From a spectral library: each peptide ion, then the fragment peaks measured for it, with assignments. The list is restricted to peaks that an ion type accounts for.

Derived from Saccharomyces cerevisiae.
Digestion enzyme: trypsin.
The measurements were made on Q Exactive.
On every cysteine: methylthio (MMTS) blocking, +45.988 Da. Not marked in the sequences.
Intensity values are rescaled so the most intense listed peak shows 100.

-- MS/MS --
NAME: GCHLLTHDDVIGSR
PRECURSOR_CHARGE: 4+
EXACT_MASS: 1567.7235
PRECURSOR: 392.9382
#m/e	relative abundance	Annotation
319.171	100	y3
519.709	45	b9++
175.118	31	y1
110.071	25	Imm-H
344.084	18	b3
158.092	13	y1-NH3
368.120	9	HDD internal
469.166	9	THDD internal
301.161	8	y3-H2O
462.194	8	b8++
457.166	8	b4
432.255	7	y4
262.150	7	y2
1038.407	5	b9
570.247	5	b5
302.142	5	y3-NH3
671.301	4	b6
326.074	4	b3-H2O
251.151	3	HL internal
257.161	3	y5-H2O++
239.113	3	TH internal
253.093	3	HD internal
429.175	3	a4
112.087	3	Imm-R-NH3
404.682	3	b7++
Conf.: firm, 99%